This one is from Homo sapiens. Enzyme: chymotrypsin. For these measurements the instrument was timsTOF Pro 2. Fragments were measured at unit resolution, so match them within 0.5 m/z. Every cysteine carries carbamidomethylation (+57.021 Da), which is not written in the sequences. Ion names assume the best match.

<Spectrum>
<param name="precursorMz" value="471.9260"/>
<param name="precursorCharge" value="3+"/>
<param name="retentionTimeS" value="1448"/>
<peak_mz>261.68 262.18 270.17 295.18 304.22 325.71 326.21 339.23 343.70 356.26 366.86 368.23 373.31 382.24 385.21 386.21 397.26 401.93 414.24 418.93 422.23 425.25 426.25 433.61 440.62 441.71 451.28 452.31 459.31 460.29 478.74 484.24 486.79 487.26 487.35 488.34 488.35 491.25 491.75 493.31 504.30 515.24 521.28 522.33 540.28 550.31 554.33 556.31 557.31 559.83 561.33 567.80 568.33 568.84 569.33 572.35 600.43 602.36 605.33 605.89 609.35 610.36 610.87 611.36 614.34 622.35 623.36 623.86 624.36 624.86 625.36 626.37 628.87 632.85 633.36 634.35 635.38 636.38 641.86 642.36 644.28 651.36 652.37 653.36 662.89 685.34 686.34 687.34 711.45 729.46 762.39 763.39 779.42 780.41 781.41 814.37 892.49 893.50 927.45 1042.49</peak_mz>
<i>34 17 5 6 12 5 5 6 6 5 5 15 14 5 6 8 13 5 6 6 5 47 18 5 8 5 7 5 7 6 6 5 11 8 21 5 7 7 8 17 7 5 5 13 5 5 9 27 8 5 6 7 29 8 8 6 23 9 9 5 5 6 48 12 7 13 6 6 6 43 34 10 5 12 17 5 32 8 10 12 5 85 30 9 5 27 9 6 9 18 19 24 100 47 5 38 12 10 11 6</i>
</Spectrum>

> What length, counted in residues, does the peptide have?
Peptide length = 13 residues.

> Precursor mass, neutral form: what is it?
A neutral mass of 1412.756 Da follows from (m/z − 1.00728) × 3.

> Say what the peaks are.
y5: 651.36
y6 +Q: 779.42
y10^2+: 572.35
b4: 368.23
b5 +G: 425.25
b6^2+ +P: 261.68
b7 +L: 635.38
b8 +Q: 763.39
b11^2+ +ERS: 568.33
b12^2+ +L: 624.86
y5-18: 633.36
y6-17: 762.39
a5: 397.26
y4 or b6: 522.33
y7 or b9: 892.49
b5 isotope: 426.25
b7 isotope: 636.38
y5 isotope: 652.37
y6 isotope: 780.41

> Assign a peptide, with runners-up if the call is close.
{"GRGPGPLQERSLF": "near certain, 99%"}

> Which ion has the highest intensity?
Ion y6 is the peak at m/z 779.42: the last 6 residues (QERSLF), charge 1+.

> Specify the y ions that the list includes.
y5, y6 and y10.

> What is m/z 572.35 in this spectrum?
The ion y10^2+ gives the peak at m/z 572.35; it corresponds to the last 10 residues (PGPLQERSLF), charge 2+.